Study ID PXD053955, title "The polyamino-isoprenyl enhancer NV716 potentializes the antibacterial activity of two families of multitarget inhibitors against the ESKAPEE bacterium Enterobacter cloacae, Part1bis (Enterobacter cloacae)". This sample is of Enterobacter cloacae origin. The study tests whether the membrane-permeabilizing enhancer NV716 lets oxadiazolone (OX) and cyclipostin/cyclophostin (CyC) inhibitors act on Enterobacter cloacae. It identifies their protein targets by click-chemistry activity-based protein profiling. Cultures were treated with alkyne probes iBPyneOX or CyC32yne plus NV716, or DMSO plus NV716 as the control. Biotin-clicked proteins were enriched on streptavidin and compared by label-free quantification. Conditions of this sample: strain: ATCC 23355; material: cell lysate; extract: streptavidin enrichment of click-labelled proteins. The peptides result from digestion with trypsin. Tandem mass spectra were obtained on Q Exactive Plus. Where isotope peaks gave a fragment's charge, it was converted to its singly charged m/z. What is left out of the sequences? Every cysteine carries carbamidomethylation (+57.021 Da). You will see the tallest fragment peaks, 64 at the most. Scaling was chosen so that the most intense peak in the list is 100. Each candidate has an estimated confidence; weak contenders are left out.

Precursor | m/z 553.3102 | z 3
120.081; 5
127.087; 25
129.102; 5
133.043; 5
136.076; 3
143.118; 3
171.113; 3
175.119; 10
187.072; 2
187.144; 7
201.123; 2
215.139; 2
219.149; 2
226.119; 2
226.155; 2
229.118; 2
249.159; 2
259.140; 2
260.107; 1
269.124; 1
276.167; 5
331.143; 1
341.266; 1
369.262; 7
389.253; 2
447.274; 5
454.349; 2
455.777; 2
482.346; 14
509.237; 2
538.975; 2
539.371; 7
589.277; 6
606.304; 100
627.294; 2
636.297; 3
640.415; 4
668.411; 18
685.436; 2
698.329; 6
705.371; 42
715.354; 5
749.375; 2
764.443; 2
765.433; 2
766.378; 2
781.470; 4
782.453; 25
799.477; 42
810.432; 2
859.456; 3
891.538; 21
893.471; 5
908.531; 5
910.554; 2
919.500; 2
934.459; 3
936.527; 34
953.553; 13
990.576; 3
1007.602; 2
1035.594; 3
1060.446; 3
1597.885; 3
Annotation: {"175.119": "y1", "276.167": "y2", "389.253": "y3", "606.304": "y5", "705.371": "y6", "369.262": "b3", "482.346": "b4", "539.371": "b5", "668.411": "b6", "782.453": "b7", "953.553": "b8", "259.140": "y2-NH3", "589.277": "y5-NH3", "120.081": "b2-NH3(2+)", "764.443": "b7-H2O", "765.433": "b7-NH3", "936.527": "b8-NH3", "1035.594": "b9-NH3", "341.266": "a3", "454.349": "a4", "640.415": "a6", "143.118": "int(LG-CO)", "171.113": "int(LG)", "187.072": "int(GE)", "187.144": "int(LT-CO)", "215.139": "int(LT)", "260.107": "int(VC)", "331.143": "int(CGL)", "133.043": "imm(C(cam))"}
ID: RVLLGENK[+43.0058]VCGLTR [90%]
Modified residues: carbamylation on K8
Explained intensity: 65%
Cleavages seen: 10 of 13
Order taken from the database: R1-L3, C10-G11